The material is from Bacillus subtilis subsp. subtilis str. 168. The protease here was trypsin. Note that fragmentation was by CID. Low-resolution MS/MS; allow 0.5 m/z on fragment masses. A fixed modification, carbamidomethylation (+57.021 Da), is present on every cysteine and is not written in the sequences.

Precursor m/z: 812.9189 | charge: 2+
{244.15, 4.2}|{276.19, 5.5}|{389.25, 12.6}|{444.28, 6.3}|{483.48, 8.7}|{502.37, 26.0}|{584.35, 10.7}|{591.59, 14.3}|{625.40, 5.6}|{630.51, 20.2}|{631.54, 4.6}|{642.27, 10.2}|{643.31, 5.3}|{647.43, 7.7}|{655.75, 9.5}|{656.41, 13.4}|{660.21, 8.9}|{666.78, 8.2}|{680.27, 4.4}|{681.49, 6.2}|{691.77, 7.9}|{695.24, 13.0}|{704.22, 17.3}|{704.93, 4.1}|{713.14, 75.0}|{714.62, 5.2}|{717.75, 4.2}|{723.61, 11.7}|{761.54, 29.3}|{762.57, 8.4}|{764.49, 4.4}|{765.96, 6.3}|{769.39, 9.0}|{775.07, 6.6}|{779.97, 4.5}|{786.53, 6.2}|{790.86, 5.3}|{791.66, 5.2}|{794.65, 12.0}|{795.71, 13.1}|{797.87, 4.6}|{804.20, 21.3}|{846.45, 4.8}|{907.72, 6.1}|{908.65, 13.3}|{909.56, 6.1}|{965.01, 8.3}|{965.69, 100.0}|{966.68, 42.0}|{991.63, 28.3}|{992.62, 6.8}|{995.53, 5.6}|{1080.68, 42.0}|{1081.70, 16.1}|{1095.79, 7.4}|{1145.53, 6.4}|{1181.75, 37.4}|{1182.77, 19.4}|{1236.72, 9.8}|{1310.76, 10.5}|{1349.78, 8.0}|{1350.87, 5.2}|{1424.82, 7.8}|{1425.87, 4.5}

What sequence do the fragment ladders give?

The 2+ precursor at m/z 812.9189 corresponds to a neutral mass of 1623.823 Da.

y ladder, read from the C-terminal end, beginning with water plus a proton (19.018):
y2 276.19: +257.17 = a mass that would fit A + W, or C(+57.02) + P, or E + K/Q, or R + T
y3 389.25: +113.06 = L/I
y4 502.37: +113.12 = L/I
y5 630.51: +128.14 = K/Q
y6 761.54: +131.03 = M
y7 908.65: +147.11 = F
y8 965.69: +57.04 = G
y9 1080.68: +114.99 = D
y10 1181.75: +101.07 = T
y11 1310.76: +129.01 = E
y12 1424.82: +114.06 = N
From the end of the y ladder to the whole peptide (MH+): 200.01 = a mass that would fit A + E, or L/I + S, or T + V

From a start of one proton (1.007), the b ions read from the N-terminal end:
b? 444.28: +443.27 = a stretch that the mass alone does not identify
b? 995.53: +551.25 = a stretch that the mass alone does not identify
b? 1236.72: +241.19 = a mass that would fit K/Q + L/I
b? 1349.78: +113.06 = L/I
From the end of the b ladder to the whole peptide (MH+, less water): 257.04 = a mass that would fit A + W, or C(+57.02) + P, or E + K/Q, or R + T

What the steps support is [200.01 Da]NETDGFM(K/Q)LL[257.17 Da]; they leave the rest open. Read L as L or I.

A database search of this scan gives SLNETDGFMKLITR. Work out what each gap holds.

200.01: SL, 200.116 by calculation
257.17: TR, 257.149 by calculation
Its calculated mass is 1623.829 Da, and the precursor gives 1623.823.

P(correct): 99%
Peak labels: y2 276.19; y3 389.25; b4 444.28; y8^2+ 483.48; y4 502.37; y10^2+ 591.59; y5 630.51; y5 iso1 631.54; b6-H2O 642.27; y12^2+ 713.14; y6 761.54; y6 iso1 762.57; y13^2+ 769.39; precursor-H2O^2+ 804.20; b8-H2O 846.45; y7 908.65; y7 iso1 909.56; y8 965.69; y8 iso1 966.68; b9 995.53; y9 1080.68; y9 iso1 1081.70; y10 1181.75; y10 iso1 1182.77; b11 1236.72; y11 1310.76; b12 1349.78; b12 iso1 1350.87; y12 1424.82; y12 iso1 1425.87